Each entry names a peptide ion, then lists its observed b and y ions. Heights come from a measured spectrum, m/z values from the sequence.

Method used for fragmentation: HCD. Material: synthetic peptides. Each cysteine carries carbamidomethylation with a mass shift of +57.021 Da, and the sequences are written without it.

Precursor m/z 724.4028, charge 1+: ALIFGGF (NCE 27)
m/z 166.086 intensité 38 (y1)
m/z 185.128 intensité 15 (b2)
m/z 223.108 intensité 26 (y2)
m/z 280.129 intensité 20 (y3)
m/z 298.213 intensité 84 (b3)
m/z 427.198 intensité 100 (y4)
m/z 445.281 intensité 33 (b4)
m/z 502.302 intensité 20 (b5)
m/z 540.282 intensité 29 (y5)
m/z 559.324 intensité 16 (b6)

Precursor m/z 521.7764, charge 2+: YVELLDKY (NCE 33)
m/z 182.081 intensité 33 (y1)
m/z 263.139 intensité 68 (b2)
m/z 310.176 intensité 66 (y2)
m/z 392.182 intensité 27 (b3)
m/z 425.203 intensité 53 (y3)
m/z 505.266 intensité 6 (b4)
m/z 538.287 intensité 37 (y4)
m/z 618.350 intensité 3 (b5)
m/z 651.371 intensité 37 (y5)
m/z 780.414 intensité 100 (y6)
m/z 861.472 intensité 2 (b7)
m/z 879.482 intensité 25 (y7)

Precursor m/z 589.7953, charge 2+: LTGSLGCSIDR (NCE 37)
m/z 175.119 intensité 43 (y1)
m/z 215.139 intensité 24 (b2)
m/z 272.160 intensité 1 (b3)
m/z 290.146 intensité 6 (y2)
m/z 325.650 intensité 2 (y5 2+)
m/z 359.193 intensité 5 (b4)
m/z 403.230 intensité 4 (y3)
m/z 490.262 intensité 16 (y4)
m/z 650.293 intensité 18 (y5)
m/z 707.314 intensité 100 (y6)
m/z 820.398 intensité 30 (y7)
m/z 907.430 intensité 17 (y8)
m/z 964.452 intensité 80 (y9)
m/z 1065.499 intensité 26 (y10)

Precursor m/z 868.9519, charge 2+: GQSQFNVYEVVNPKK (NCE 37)
m/z 147.113 intensité 9 (y1)
m/z 186.087 intensité 63 (b2)
m/z 273.119 intensité 20 (b3)
m/z 275.208 intensité 19 (y2)
m/z 372.261 intensité 100 (y3)
m/z 401.178 intensité 3 (b4)
m/z 486.303 intensité 55 (y4)
m/z 548.246 intensité 6 (b5)
m/z 585.372 intensité 31 (y5)
m/z 595.332 intensité 4 (y10 2+)
m/z 684.440 intensité 24 (y6)
m/z 761.358 intensité 4 (b7)
m/z 813.483 intensité 28 (y7)
m/z 976.546 intensité 73 (y8)
m/z 1075.615 intensité 22 (y9)
m/z 1189.658 intensité 32 (y10)
m/z 1336.726 intensité 24 (y11)
m/z 1464.785 intensité 2 (y12)

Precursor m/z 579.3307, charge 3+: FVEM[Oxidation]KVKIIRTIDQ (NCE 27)
m/z 147.076 intensité 7 (y1)
m/z 247.144 intensité 22 (b2)
m/z 262.103 intensité 3 (y2)
m/z 376.187 intensité 2 (b3)
m/z 439.744 intensité 4 (b7 2+)
m/z 493.803 intensité 3 (y8 2+)
m/z 496.286 intensité 5 (b8 2+)
m/z 543.338 intensité 2 (y9 2+)
m/z 607.385 intensité 3 (y10 2+)
m/z 630.878 intensité 1 (b10 2+)
m/z 632.336 intensité 7 (y5)
m/z 651.317 intensité 1 (b5)
m/z 680.903 intensité 9 (y11 2+)
m/z 681.402 intensité 6 (b11 2+)
m/z 737.944 intensité 7 (b12 2+)
m/z 745.420 intensité 100 (y6)
m/z 750.385 intensité 4 (b6)
m/z 794.958 intensité 27 (y13 2+)
m/z 795.458 intensité 37 (b13 2+)
m/z 858.504 intensité 10 (y7)
m/z 986.599 intensité 4 (y8)
m/z 1085.668 intensité 2 (y9)

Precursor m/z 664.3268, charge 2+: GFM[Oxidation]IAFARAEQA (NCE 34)
m/z 205.097 intensité 22 (b2)
m/z 218.114 intensité 6 (y2)
m/z 352.133 intensité 60 (b3)
m/z 465.217 intensité 5 (b4)
m/z 536.254 intensité 4 (b5)
m/z 574.294 intensité 13 (y5)
m/z 645.331 intensité 29 (y6)
m/z 792.400 intensité 71 (y7)
m/z 863.437 intensité 100 (y8)
m/z 910.460 intensité 3 (b8)
m/z 976.521 intensité 58 (y9)
m/z 1110.540 intensité 6 (b10)
m/z 1123.556 intensité 5 (y10)

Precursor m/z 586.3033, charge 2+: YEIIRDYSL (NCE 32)
m/z 132.102 intensité 13 (y1)
m/z 219.134 intensité 12 (y2)
m/z 293.113 intensité 47 (b2)
m/z 406.197 intensité 5 (b3)
m/z 653.325 intensité 19 (y5)
m/z 675.382 intensité 3 (b5)
m/z 766.409 intensité 47 (y6)
m/z 790.409 intensité 15 (b6)
m/z 879.493 intensité 100 (y7)
m/z 953.473 intensité 9 (b7)
m/z 1008.536 intensité 30 (y8)
m/z 1040.505 intensité 10 (b8)

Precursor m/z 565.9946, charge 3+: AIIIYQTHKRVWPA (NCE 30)
m/z 185.128 intensité 32 (b2)
m/z 187.108 intensité 22 (y2)
m/z 298.213 intensité 9 (b3)
m/z 373.187 intensité 7 (y3)
m/z 497.783 intensité 3 (y8 2+)
m/z 534.814 intensité 4 (b9 2+)
m/z 561.812 intensité 4 (y9 2+)
m/z 628.357 intensité 5 (y5)
m/z 643.344 intensité 51 (y10 2+)
m/z 699.886 intensité 55 (y11 2+)
m/z 755.438 intensité 1 (b12 2+)
m/z 756.428 intensité 100 (y12 2+)
m/z 803.466 intensité 3 (b7)
m/z 812.970 intensité 3 (y13 2+)
m/z 893.510 intensité 4 (y7)
m/z 994.558 intensité 4 (y8)
m/z 1122.617 intensité 2 (y9)
m/z 1285.680 intensité 2 (y10)

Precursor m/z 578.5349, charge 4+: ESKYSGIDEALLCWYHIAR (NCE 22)
m/z 217.082 intensité 8 (b2)
m/z 373.524 intensité 9 (y8 3+)
m/z 411.218 intensité 10 (y9 3+)
m/z 423.224 intensité 5 (y6 2+)
m/z 496.299 intensité 5 (y4)
m/z 503.240 intensité 45 (y7 2+)
m/z 505.227 intensité 10 (b9 2+)
m/z 516.254 intensité 16 (y12 3+)
m/z 540.746 intensité 8 (b10 2+)
m/z 559.782 intensité 100 (y8 2+)
m/z 572.956 intensité 25 (y14 3+)
m/z 597.288 intensité 4 (b11 2+)
m/z 616.324 intensité 96 (y9 2+)
m/z 651.842 intensité 84 (y10 2+)
m/z 659.362 intensité 7 (y5)
m/z 699.019 intensité 7 (y17 3+)
m/z 716.364 intensité 32 (y11 2+)
m/z 765.378 intensité 16 (b7)
m/z 773.877 intensité 76 (y12 2+)
m/z 845.442 intensité 7 (y6)
m/z 880.405 intensité 9 (b8)
m/z 1005.472 intensité 4 (y7)
m/z 1080.484 intensité 6 (b10)